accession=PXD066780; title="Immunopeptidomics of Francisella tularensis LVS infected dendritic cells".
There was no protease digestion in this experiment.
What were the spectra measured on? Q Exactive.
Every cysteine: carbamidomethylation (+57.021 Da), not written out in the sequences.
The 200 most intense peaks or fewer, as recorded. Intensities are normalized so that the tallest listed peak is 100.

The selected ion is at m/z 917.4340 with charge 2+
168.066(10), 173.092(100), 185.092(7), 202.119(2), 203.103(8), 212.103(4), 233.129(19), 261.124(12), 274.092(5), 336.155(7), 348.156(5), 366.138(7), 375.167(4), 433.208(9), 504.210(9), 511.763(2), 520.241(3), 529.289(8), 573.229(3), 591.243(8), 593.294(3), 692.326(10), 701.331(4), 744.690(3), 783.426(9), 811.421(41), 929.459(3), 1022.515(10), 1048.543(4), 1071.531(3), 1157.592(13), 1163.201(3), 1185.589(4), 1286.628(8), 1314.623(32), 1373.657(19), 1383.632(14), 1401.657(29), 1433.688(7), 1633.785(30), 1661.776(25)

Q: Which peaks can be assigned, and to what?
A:
* 173.092 = y2+ +PG
* 336.155 = y3+ +Y
* 433.208 = y4+ +P
* 520.241 = y5+ +S
* 529.289 = b5+
* 811.421 = b8+ +GPQ
* 1022.515 = b10+ +PN
* 511.763 = b10++
* 1185.589 = b11+ +Y
* 593.294 = b11++
* 1314.623 = b12+ +E
* 1401.657 = b13+ +S
* 701.331 = b13++
* 1661.776 = b15+ +PY
* 692.326 = b13-H2O++
* 783.426 = a8+
* 1157.592 = a11+
* 1286.628 = a12+
* 1373.657 = a13+
* 1633.785 = a15+
* 185.092 = internal SP
* 212.103 = internal PN
* 233.129 = internal PY-CO
* 261.124 = internal PY
* 348.156 = internal SPY
* 375.167 = internal PNY
* 504.210 = internal PNYE
* 591.243 = internal PNYES

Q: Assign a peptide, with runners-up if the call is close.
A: FGPARGPQPNYESPYPG
Match probability: 99%
Also possible: none

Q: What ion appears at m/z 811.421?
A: You are looking at b8+ at m/z 811.421, which corresponds to the first 8 residues (FGPARGPQ), charge 1+.

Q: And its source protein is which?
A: SEC24 homolog C, COPII coat complex component (Sec24c, G3X972, Mus musculus), residues 288 to 304.